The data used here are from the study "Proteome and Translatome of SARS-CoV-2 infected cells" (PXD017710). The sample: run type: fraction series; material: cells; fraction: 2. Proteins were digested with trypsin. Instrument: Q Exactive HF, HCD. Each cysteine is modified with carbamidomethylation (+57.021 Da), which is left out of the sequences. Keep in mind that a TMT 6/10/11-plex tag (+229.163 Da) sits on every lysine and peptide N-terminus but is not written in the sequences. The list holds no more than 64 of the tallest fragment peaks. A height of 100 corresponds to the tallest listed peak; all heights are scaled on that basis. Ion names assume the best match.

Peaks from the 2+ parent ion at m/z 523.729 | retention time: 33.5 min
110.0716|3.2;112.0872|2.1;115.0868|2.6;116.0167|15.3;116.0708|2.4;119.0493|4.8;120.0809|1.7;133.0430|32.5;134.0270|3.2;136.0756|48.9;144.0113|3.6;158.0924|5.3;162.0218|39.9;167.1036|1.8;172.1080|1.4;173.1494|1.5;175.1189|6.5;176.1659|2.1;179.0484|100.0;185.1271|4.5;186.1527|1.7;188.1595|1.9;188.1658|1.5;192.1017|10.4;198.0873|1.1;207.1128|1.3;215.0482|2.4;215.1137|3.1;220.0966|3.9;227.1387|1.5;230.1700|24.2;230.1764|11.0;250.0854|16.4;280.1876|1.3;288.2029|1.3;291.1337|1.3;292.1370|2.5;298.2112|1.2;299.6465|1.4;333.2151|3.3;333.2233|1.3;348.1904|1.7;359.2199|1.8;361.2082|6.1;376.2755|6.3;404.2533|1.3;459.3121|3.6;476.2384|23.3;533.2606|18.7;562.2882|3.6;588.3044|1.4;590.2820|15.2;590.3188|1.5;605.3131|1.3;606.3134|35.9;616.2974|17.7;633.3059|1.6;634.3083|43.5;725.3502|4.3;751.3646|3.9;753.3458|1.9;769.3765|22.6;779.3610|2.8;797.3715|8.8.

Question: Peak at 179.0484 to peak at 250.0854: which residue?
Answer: Taking the difference yields 71.0370, in agreement with alanine (A), residue mass 71.0371.

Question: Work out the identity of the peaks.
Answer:
y1+ +C	179.0484
y2+ +A	250.0854
b1+ +M	361.2082
b2+ +D	476.2384
b3+ +G	533.2606
b4+ +T	634.3083
b5+ +Y	797.3715
b4-H2O+	616.2974
b5-H2O+	779.3610
a1+	333.2151
a4+	606.3134
a5+	769.3765
immonium C(cam)	133.0430
immonium Y	136.0756
whole tag	230.1700

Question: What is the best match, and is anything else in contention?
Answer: MDGTYAC (confidence 99%)

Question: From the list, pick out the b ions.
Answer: b1, b2, b3, b4 and b5.

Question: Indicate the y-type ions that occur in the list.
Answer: y1 and y2.

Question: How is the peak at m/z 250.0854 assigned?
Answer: Identity of m/z 250.0854: y2+ - the last 2 residues (AC), charge 1+.

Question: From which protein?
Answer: Filamin-B (FLNB, O75369), residues 700 to 706.